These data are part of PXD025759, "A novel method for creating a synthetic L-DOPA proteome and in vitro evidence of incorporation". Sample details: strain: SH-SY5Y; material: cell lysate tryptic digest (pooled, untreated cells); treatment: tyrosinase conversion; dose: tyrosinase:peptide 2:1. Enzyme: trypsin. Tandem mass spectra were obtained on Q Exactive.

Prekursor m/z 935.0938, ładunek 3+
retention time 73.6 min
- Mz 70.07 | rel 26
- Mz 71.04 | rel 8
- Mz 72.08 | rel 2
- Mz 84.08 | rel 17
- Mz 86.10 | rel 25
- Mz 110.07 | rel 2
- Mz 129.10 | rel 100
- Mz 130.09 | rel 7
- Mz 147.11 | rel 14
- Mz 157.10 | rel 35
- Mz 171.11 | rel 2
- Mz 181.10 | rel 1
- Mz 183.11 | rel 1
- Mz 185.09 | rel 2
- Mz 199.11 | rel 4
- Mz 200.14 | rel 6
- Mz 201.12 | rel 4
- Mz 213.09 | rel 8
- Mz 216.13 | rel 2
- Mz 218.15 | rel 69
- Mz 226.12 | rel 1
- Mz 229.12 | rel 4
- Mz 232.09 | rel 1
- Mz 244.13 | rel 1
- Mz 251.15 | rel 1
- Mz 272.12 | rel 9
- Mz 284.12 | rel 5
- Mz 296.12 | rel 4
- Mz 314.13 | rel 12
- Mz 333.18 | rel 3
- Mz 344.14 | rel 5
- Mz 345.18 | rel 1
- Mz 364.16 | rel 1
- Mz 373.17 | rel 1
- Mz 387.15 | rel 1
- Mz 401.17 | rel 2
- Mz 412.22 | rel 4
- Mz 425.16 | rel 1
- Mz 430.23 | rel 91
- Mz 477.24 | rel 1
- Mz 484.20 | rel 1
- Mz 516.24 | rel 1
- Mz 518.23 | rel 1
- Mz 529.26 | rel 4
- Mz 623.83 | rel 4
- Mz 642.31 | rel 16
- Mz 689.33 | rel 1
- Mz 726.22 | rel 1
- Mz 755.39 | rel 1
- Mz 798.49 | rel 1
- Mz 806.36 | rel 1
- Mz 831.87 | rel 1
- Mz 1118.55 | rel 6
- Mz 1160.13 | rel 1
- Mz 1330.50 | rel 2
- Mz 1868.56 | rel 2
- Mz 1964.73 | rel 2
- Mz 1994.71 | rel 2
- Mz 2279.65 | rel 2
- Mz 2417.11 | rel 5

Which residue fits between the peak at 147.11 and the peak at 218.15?
The gap amounts to 71.04; the matching residue is alanine (A) at residue mass 71.04.

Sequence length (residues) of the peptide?
24 residues.

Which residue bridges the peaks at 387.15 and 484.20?
The residue matching the gap of 97.05 is proline (P), residue mass 97.05.

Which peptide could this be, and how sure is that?
(carb)-IDDPTDSKPEDWDKPEHIPDPDAK
Reliability: fairly confident, 85%

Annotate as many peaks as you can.
y1 147.11; y2 218.15; y3 333.18; y4 430.23; y6 642.31; y7 755.39; y10 1118.55; y11++ 623.83; y21 2417.11; b1 157.10; b2 272.12; b3 387.15; b4 484.20; y1-NH3 130.09; y2-H2O 200.14; y2-NH3 201.12; y4-H2O 412.22; a1 129.10; a2 244.13; internal PT-CO 171.11; internal PT-H2O 181.10; internal DP-CO 185.09; internal PT 199.11; internal DP 213.09; internal SK 216.13; internal HI 251.15; internal PDA 284.12; internal DPT-H2O 296.12; internal DPT 314.13; internal PEH 364.16; internal PTDS 401.17; internal PDPD 425.16; internal PEHI 477.24; internal PTDSK 529.26; immonium P 70.07; immonium K-NH3 84.08; immonium L/I 86.10; immonium H 110.07

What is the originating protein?
Calreticulin (CALR, P27797), residues 225 to 248.

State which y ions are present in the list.
y1, y2, y3, y4, y6, y7, y10, y11 and y21.

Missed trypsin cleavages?
Zero missed sites.

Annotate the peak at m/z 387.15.
The peak at m/z 387.15 is b3: the first 3 residues (IDD), charge 1+.